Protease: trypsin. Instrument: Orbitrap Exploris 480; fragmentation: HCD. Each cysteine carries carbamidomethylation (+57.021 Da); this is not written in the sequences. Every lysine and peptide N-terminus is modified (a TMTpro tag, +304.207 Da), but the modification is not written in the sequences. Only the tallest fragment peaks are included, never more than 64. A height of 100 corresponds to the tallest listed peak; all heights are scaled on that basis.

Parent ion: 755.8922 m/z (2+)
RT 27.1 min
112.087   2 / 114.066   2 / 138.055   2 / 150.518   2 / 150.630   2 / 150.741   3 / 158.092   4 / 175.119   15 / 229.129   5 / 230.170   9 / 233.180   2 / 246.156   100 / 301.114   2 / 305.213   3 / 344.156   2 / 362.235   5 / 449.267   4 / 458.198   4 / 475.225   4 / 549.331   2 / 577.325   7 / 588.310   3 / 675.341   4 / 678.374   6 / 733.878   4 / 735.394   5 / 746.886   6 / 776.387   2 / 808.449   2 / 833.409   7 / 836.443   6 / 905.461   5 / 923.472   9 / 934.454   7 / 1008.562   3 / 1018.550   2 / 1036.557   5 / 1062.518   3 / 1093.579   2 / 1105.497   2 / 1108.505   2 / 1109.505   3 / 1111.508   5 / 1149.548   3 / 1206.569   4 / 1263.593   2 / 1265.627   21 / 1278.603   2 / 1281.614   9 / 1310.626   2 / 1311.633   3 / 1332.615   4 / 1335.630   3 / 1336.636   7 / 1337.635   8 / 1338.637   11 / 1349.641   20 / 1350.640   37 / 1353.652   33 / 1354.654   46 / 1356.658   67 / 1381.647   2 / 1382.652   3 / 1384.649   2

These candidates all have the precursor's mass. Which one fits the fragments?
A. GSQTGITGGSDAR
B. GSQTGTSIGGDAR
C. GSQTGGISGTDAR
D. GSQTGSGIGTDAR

Answer: B
For the b and y ions, the match counts are 13 for A, 20 for B, 13 for C and 13 for D.

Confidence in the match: 0.99
Labelled peaks:
| m/z | ion |
|---|---|
| 112.087 | R-NH3 immonium |
| 158.092 | y1-NH3 |
| 175.119 | y1 |
| 229.129 | y2-NH3 |
| 246.156 | y2 |
| 301.114 | GGDA internal |
| 305.213 | tag ion |
| 344.156 | y3-NH3 |
| 362.235 | b1 |
| 449.267 | b2 |
| 458.198 | y5-NH3 |
| 475.225 | y5 |
| 549.331 | a3 |
| 577.325 | b3 |
| 588.310 | y6 |
| 675.341 | y7 |
| 678.374 | b4 |
| 735.394 | b5 |
| 746.886 | precursor-H2O++ |
| 776.387 | y8 |
| 808.449 | a6 |
| 833.409 | y9 |
| 836.443 | b6 |
| 905.461 | b7-H2O |
| 923.472 | b7 |
| 934.454 | y10 |
| 1008.562 | a8 |
| 1018.550 | b8-H2O |
| 1036.557 | b8 |
| 1062.518 | y11 |
| 1093.579 | b9 |
| 1149.548 | y12 |
| 1265.627 | b11 |